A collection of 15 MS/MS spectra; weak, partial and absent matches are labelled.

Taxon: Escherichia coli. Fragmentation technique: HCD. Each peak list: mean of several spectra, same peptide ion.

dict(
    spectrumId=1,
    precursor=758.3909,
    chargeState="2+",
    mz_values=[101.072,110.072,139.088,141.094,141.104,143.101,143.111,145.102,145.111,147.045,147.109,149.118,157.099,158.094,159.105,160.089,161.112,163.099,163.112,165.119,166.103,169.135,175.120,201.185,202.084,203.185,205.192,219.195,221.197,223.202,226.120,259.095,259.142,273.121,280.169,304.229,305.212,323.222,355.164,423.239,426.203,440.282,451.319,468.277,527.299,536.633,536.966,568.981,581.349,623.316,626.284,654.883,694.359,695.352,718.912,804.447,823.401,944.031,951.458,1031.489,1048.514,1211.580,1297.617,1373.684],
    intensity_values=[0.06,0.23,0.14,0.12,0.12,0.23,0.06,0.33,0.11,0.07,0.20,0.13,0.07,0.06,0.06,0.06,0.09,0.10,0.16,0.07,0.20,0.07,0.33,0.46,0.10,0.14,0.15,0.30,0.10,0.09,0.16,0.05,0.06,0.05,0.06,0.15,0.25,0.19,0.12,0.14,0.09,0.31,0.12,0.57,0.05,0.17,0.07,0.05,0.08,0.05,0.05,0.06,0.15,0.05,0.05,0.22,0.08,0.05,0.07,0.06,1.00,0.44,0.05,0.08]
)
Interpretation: [+304.2054]-YPQEAAEFTR
Match probability: 99%
Also possible: -
Fragment annotation:
101.072  immonium Q
158.094  y1-NH3
175.120  y1
259.142  y2-NH3
305.212  whole tag
355.164  int PQE
423.239  y3
426.203  int PQEA
440.282  a1
468.277  b1
623.316  y5
626.284  int PQEAAE
694.359  y6
695.352  y6 13C
823.401  y7
951.458  y8
1031.489  y9-NH3
1048.514  y9

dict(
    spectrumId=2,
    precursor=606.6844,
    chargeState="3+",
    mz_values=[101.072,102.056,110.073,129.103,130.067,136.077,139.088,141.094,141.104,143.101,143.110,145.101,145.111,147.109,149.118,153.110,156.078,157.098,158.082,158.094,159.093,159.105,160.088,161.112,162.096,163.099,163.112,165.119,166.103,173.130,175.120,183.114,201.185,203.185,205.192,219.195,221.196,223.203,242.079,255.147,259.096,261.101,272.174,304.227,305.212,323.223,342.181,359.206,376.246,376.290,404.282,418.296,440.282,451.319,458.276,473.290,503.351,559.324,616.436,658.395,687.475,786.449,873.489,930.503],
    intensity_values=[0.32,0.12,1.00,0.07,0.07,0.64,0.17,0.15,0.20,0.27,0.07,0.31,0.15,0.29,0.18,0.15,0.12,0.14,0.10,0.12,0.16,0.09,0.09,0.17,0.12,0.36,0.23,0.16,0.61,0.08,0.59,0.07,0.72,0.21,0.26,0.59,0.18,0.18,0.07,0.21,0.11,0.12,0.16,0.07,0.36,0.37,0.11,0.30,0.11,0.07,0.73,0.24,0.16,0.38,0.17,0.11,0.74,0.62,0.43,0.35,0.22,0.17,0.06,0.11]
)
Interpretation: [+304.2054]-VVLASNGSQVTVSPR
Match probability: 99%
Also possible: -
Fragment annotation:
101.072  immonium Q
158.094  y1-NH3
175.120  y1
255.147  y2-NH3
272.174  y2
305.212  whole tag
342.181  y3-NH3
359.206  y3
376.290  a1
404.282  b1
458.276  y4
503.351  b2
559.324  y5
616.436  b3
658.395  y6
687.475  b4
786.449  y7
873.489  y8
930.503  y9

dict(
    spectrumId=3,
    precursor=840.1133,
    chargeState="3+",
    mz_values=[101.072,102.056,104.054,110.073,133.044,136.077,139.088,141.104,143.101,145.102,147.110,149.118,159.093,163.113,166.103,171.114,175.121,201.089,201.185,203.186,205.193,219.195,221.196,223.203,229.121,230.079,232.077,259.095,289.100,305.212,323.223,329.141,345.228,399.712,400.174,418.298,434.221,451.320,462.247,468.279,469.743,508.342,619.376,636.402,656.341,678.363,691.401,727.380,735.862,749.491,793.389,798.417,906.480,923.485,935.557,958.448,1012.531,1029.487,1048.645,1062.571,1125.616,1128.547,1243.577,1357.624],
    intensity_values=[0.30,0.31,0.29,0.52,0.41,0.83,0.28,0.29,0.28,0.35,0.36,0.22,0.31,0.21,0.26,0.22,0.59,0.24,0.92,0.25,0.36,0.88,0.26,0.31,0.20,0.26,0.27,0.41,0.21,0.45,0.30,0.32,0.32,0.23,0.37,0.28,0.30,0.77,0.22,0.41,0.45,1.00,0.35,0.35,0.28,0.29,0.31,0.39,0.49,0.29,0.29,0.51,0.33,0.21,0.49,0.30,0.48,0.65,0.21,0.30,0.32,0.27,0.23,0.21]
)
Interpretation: [+304.2054]-YGMAAC[+57.0215]AVDNLIDALQGK[+304.2054]
Match probability: 99%
Also possible: -
Fragment annotation:
101.072  immonium Q
104.054  immonium M
133.044  immonium C(cam)
136.077  immonium Y
305.212  whole tag
451.320  y1
468.279  b1
508.342  y2
619.376  y3-NH3
636.402  y3
656.341  b3
727.380  b4
749.491  y4
798.417  b5
923.485  y15-NH3++
935.557  y6
958.448  b6
1029.487  b7
1048.645  y7
1128.547  b8
1243.577  b9
1357.624  b10

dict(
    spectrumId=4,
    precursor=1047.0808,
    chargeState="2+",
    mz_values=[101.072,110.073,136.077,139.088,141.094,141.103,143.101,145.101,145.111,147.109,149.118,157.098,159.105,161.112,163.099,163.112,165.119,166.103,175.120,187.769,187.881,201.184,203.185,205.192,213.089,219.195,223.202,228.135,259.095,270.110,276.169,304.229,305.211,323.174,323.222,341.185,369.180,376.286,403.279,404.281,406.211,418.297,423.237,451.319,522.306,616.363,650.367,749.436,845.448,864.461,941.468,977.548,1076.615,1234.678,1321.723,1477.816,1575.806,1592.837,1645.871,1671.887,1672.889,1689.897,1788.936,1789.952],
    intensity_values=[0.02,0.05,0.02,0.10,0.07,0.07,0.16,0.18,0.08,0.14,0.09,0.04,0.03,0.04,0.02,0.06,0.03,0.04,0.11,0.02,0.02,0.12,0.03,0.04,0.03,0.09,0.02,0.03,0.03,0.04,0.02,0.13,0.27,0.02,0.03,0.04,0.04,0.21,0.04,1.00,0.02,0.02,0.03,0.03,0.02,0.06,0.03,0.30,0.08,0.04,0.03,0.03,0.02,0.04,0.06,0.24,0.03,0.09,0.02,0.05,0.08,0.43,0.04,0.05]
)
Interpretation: [+304.2054]-VPN[+0.9840]GVSGTVIDVQVFTR
Match probability: 99%
Also possible: -
Fragment annotation:
101.072  immonium Q
157.098  int GV
175.120  y1
213.089  int PN[+0.9840]
228.135  int VQ
270.110  int PN[+0.9840]G
276.169  y2
305.211  whole tag
369.180  int PN[+0.9840]GV
376.286  a1
404.281  b1
406.211  y3-NH3
423.237  y3
522.306  y4
616.363  b3
650.367  y5
749.436  y6
845.448  y16++
864.461  y7
977.548  y8
1076.615  y9
1234.678  y11
1321.723  y12
1477.816  y14
1575.806  y15-NH3
1592.837  y15
1671.887  y16-H2O
1672.889  y16-H2O 13C
1689.897  y16

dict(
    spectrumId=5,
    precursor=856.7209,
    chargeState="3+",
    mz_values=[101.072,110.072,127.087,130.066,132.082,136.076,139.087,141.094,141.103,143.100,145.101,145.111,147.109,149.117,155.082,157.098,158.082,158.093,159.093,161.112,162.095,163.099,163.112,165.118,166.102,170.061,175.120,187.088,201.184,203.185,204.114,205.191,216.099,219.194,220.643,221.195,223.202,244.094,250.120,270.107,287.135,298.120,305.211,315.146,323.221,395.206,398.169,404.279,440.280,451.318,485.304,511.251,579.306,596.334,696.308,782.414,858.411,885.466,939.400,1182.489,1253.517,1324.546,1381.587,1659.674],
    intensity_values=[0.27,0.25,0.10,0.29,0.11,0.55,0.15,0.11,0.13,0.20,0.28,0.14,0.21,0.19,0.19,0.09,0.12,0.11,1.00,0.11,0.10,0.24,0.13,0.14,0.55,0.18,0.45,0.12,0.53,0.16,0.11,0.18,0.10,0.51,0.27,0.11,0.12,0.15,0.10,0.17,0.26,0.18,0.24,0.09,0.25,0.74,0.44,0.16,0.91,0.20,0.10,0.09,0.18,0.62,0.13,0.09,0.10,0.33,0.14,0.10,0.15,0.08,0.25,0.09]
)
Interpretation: [+304.2054]-YQWQNYGAANENEWDGYR
Match probability: 99%
Also possible: -
Fragment annotation:
101.072  immonium Q
136.076  immonium Y
158.093  y1-NH3
159.093  immonium W
175.120  y1
305.211  whole tag
395.206  y3
440.280  a1
579.306  b2-NH3
596.334  b2
696.308  y5
782.414  b3
939.400  y7
1182.489  y9
1253.517  y10
1324.546  y11
1381.587  y12

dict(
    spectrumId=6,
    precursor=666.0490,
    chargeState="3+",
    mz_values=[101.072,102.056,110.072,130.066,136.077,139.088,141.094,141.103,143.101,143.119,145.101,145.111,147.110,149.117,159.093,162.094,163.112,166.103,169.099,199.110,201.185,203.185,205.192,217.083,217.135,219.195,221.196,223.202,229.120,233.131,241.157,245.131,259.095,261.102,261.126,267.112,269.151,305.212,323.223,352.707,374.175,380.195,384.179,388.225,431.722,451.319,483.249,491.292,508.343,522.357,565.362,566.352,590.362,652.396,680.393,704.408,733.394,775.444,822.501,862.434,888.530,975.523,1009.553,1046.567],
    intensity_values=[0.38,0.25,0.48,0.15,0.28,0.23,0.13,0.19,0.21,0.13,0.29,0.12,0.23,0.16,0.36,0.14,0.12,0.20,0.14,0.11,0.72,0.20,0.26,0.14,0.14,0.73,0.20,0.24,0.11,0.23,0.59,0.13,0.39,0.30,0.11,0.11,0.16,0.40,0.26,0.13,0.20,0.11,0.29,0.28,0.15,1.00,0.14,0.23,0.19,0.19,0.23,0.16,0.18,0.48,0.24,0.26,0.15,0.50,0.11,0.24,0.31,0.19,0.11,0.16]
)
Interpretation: [+304.2054]-WVNALVSELNDK[+304.2054]
Match probability: 55%
Also possible: [+304.2054]-WVNALVSELNN[+0.9840]K[+304.2054] [25%]; [+304.2054]-WVNALVSELN[+0.9840]NK[+304.2054] [10%]
Fragment annotation, assuming the first:
102.056  immonium E
159.093  immonium W
305.212  whole tag
451.319  y1
491.292  b1
566.352  y2
590.362  b2
680.393  y3
704.408  b3
775.444  b4
888.530  b5
1009.553  y6

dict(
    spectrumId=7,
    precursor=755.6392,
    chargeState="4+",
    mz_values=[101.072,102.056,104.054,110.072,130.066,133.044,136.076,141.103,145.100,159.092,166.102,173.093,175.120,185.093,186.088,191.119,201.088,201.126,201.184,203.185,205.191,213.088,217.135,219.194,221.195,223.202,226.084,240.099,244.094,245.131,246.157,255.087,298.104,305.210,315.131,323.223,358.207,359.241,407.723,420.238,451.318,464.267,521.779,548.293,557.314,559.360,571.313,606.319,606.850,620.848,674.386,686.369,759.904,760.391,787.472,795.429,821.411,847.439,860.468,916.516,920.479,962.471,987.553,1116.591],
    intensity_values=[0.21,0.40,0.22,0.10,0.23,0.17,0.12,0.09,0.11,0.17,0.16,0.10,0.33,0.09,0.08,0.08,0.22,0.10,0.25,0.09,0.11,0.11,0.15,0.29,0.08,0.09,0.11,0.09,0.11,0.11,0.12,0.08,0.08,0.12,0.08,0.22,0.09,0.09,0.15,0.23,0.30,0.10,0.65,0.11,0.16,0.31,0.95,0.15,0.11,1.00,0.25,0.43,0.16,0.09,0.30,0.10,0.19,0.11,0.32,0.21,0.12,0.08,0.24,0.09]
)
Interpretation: [+304.2054]-VSDHALDVVMFAEANEAELDSILAR
Match probability: 99%
Also possible: -
Fragment annotation:
102.056  immonium E
104.054  immonium M
110.072  immonium H
173.093  int AE-CO
175.120  y1
186.088  int AN
201.088  int AE
201.126  int SI
226.084  int NE-H2O
244.094  int NE
246.157  y2
305.210  whole tag
315.131  int EAN
359.241  y3
407.723  b5++
464.267  b6++
521.779  b7++
559.360  y5
571.313  b8++
620.848  b9++
674.386  y6
686.369  b10++
759.904  b11++
787.472  y7
795.429  b12++
916.516  y8
987.553  y9
1116.591  y10

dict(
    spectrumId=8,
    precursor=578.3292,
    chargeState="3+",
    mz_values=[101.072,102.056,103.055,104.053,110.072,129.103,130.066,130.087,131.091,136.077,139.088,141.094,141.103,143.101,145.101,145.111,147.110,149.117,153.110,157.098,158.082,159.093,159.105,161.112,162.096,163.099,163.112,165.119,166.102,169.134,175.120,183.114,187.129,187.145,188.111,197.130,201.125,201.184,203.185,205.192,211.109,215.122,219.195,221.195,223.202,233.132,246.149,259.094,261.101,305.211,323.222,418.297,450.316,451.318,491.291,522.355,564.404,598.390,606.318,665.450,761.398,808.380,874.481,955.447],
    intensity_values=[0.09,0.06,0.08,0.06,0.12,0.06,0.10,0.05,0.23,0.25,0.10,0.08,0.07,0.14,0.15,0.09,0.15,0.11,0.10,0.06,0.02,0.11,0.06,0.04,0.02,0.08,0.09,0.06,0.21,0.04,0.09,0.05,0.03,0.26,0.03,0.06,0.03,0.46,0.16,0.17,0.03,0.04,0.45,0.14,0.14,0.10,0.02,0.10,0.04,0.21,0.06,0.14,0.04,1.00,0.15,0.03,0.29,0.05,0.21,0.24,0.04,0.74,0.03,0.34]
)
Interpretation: [+304.2054]-WDSDFLTLK[+304.2054]
Match probability: 99%
Also possible: -
Fragment annotation:
159.093  immonium W
305.211  whole tag
451.318  y1
491.291  b1
564.404  y2
606.318  b2
665.450  y3
808.380  b4
955.447  b5

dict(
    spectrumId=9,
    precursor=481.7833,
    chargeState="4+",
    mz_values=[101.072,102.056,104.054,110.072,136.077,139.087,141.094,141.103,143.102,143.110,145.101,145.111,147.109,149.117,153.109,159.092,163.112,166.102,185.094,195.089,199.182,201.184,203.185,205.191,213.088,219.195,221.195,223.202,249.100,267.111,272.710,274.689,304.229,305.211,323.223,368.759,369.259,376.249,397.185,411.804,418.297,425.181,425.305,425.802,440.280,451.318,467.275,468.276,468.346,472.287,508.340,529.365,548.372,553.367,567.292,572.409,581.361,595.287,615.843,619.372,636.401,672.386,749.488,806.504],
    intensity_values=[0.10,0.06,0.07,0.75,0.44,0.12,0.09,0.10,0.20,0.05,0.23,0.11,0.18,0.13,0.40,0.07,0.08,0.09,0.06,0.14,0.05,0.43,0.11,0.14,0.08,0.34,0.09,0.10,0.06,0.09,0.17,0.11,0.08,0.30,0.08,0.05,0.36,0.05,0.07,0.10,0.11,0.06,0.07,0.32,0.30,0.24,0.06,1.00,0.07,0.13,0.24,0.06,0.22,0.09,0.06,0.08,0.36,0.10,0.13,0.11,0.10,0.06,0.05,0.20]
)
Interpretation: [+304.2054]-YLLGTEHGIQGK[+304.2054]
Match probability: 99%
Also possible: -
Fragment annotation:
101.072  immonium Q
102.056  immonium E
110.072  immonium H
136.077  immonium Y
305.211  whole tag
425.181  int GTEH
440.280  a1
451.318  y1
468.276  b1
472.287  y6++
508.340  y2
553.367  a2
581.361  b2
615.843  y9++
619.372  y3-NH3
636.401  y3
672.386  y10++
749.488  y4
806.504  y5

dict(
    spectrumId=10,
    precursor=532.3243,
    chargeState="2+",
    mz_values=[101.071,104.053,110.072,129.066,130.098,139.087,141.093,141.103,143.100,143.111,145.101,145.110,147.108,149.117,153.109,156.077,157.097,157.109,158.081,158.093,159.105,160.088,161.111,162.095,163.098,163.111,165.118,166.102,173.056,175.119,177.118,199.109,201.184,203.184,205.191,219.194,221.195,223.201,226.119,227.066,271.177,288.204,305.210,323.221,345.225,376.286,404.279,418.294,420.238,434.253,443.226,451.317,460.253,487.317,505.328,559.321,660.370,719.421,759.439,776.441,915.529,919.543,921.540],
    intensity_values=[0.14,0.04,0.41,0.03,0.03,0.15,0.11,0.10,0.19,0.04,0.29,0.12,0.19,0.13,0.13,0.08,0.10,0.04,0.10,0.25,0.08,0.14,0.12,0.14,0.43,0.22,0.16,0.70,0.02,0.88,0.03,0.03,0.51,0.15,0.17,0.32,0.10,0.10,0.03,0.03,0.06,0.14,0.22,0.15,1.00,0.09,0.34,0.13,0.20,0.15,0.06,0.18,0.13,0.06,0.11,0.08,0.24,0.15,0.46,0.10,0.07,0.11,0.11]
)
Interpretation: [+304.2054]-VTVDGLR
Match probability: 99%
Also possible: -
Fragment annotation:
157.109  y1-H2O
158.093  y1-NH3
175.119  y1
271.177  y2-NH3
288.204  y2
305.210  whole tag
345.225  y3
376.286  a1
404.279  b1
443.226  y4-NH3
460.253  y4
487.317  b2-H2O
505.328  b2
559.321  y5
660.370  y6
719.421  b4
776.441  b5

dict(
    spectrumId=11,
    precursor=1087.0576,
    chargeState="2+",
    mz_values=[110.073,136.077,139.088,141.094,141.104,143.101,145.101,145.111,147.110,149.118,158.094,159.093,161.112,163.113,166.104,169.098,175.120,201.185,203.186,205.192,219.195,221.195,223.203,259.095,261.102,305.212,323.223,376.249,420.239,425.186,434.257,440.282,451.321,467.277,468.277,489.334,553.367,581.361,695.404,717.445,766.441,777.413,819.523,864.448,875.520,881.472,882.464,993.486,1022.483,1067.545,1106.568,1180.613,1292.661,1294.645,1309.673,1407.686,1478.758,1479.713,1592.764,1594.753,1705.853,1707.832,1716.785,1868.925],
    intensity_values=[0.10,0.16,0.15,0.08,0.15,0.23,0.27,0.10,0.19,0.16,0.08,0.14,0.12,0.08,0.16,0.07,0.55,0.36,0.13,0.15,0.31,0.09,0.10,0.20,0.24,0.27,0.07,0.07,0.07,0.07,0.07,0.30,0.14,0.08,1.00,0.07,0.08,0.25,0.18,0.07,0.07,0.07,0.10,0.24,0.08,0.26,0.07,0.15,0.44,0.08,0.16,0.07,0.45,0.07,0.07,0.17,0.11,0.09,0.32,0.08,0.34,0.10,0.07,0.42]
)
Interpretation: [+304.2054]-YINADWIESLTATSER
Match probability: 99%
Also possible: -
Fragment annotation:
136.077  immonium Y
158.094  y1-NH3
159.093  immonium W
175.120  y1
305.212  whole tag
440.282  a1
468.277  b1
553.367  a2
581.361  b2
695.404  b3
766.441  b4
777.413  y7
864.448  y8
881.472  b5
882.464  b5 13C
993.486  y9
1067.545  b6
1106.568  y10
1180.613  b7
1292.661  y11
1309.673  b8
1407.686  y12
1592.764  y14
1705.853  y15

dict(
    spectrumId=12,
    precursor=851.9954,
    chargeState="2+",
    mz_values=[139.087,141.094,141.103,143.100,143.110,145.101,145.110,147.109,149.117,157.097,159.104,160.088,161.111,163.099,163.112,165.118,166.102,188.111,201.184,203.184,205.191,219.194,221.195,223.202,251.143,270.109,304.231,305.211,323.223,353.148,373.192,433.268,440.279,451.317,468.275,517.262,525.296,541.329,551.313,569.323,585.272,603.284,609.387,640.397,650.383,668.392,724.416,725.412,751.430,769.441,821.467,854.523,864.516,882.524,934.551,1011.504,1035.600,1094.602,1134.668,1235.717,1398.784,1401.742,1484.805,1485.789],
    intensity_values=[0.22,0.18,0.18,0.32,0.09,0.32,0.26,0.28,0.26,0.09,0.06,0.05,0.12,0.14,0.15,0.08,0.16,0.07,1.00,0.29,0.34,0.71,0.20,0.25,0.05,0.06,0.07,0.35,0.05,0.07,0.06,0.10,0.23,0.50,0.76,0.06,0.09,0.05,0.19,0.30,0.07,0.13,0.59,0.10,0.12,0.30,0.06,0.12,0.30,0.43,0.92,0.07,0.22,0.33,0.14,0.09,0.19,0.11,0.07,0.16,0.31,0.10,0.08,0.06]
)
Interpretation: [+304.2054]-YTVTLPDGTK[+304.2054]
Match probability: 99%
Also possible: -
Fragment annotation:
270.109  int PDG
305.211  whole tag
440.279  a1
451.317  y1
468.275  b1
541.329  a2
551.313  b2-H2O
569.323  b2
609.387  y3
640.397  a3
650.383  b3-H2O
668.392  b3
724.416  y4
751.430  b4-H2O
769.441  b4
821.467  y5
854.523  a5
864.516  b5-H2O
882.524  b5
934.551  y6
1035.600  y7
1094.602  b7
1134.668  y8
1235.717  y9

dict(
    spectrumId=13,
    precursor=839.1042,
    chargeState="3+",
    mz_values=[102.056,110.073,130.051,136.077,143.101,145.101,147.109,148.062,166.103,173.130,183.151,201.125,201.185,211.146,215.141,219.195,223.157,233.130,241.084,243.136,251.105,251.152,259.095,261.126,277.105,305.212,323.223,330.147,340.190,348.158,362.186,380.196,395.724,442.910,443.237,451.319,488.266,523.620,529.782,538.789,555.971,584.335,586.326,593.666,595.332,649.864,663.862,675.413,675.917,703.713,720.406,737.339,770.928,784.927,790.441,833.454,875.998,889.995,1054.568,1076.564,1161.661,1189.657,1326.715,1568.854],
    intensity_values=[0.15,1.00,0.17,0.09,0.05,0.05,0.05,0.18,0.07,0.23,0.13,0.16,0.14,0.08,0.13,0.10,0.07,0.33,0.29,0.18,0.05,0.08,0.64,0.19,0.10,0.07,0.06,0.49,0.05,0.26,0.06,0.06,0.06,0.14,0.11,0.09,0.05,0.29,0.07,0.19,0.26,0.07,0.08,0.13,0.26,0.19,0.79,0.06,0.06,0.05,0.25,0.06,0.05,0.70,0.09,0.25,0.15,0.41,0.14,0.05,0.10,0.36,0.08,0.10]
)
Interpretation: [+304.2054]-VRDDANTLHIEPLPYSLEE
Match probability: 99%
Also possible: -
Fragment annotation:
102.056  immonium E
110.073  immonium H
130.051  y1-H2O
136.077  immonium Y
148.062  y1
173.130  int SL-CO
183.151  int PL-CO
201.125  int SL
211.146  int PL
215.141  int TL
223.157  int LH-CO
233.130  int PY-CO
243.136  int IE
251.105  int YS
251.152  int LH
259.095  y2-H2O
261.126  int PY
277.105  y2
305.212  whole tag
330.147  int PYS-H2O
340.190  int IEP
348.158  int PYS
362.186  int HIE-H2O
380.196  int HIE
395.724  b4++
488.266  b6++
529.782  b7-H2O++
538.789  b7++
586.326  b8-H2O++
595.332  b8++
663.862  b9++
675.413  b3
720.406  b10++
737.339  y6
784.927  b11++
790.441  b4
833.454  b12++
889.995  b13++
1054.568  b16-H2O++
1076.564  b7
1161.661  a8
1189.657  b8
1326.715  b9
1568.854  b11

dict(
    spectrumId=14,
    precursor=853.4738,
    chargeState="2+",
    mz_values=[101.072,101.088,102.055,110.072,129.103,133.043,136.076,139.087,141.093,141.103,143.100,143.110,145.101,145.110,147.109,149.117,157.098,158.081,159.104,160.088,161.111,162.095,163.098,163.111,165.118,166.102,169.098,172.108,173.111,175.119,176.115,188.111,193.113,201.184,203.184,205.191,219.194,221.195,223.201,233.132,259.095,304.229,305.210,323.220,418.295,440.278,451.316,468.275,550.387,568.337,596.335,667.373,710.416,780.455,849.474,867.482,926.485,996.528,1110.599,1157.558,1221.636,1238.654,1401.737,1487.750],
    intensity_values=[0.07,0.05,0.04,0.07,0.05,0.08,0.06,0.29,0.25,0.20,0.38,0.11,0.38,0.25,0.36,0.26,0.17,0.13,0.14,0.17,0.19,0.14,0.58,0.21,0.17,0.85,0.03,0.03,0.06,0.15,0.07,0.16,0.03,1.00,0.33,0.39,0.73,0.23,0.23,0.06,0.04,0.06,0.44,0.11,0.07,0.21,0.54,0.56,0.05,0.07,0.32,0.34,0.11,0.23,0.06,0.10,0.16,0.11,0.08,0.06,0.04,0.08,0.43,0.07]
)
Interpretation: [+304.2054]-YQALSEC[+57.0215]VK[+304.2054]
Match probability: 99%
Also possible: -
Fragment annotation:
101.072  immonium Q
102.055  immonium E
133.043  immonium C(cam)
136.076  immonium Y
305.210  whole tag
440.278  a1
451.316  y1
468.275  b1
550.387  y2
568.337  a2
596.335  b2
667.373  b3
710.416  y3
780.455  b4
849.474  b5-H2O
867.482  b5
926.485  y5
996.528  b6
1110.599  y7
1221.636  y8-NH3
1238.654  y8

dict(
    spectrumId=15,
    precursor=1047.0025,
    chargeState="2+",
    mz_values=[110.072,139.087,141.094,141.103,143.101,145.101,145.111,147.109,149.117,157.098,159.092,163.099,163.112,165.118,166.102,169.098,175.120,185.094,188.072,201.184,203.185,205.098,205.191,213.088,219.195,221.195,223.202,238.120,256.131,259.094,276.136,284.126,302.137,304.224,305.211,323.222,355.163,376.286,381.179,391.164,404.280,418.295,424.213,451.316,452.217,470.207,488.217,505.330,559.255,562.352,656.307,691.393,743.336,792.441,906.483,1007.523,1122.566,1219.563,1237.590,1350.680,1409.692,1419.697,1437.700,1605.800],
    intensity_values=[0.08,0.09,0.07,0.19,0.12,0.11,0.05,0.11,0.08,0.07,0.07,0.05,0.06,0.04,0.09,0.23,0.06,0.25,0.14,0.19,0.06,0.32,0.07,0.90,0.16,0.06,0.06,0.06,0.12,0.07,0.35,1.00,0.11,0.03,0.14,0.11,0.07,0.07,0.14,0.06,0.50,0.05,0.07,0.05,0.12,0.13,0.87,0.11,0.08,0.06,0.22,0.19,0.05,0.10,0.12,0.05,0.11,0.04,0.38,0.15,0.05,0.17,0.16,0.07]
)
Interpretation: [+304.2054]-VTGETNTDDLSPAPDAW
Match probability: 99%
Also possible: -
Fragment annotation:
141.103  int PA-CO
157.098  int SP-CO
159.092  immonium W
169.098  int PA
185.094  int SP
205.098  y1
213.088  int PD
238.120  int SPA-H2O
256.131  int SPA
276.136  y2
284.126  int APD
305.211  whole tag
355.163  int APDA
376.286  a1
381.179  int PAPD
391.164  y3
404.280  b1
452.217  int PAPDA
470.207  y4-H2O
488.217  y4
505.330  b2
559.255  y5
562.352  b3
656.307  y6
691.393  b4
743.336  y7
792.441  b5
906.483  b6
1007.523  b7
1122.566  b8
1219.563  b9-H2O
1237.590  b9
1350.680  b10
1419.697  b11-H2O
1437.700  b11
1605.800  b13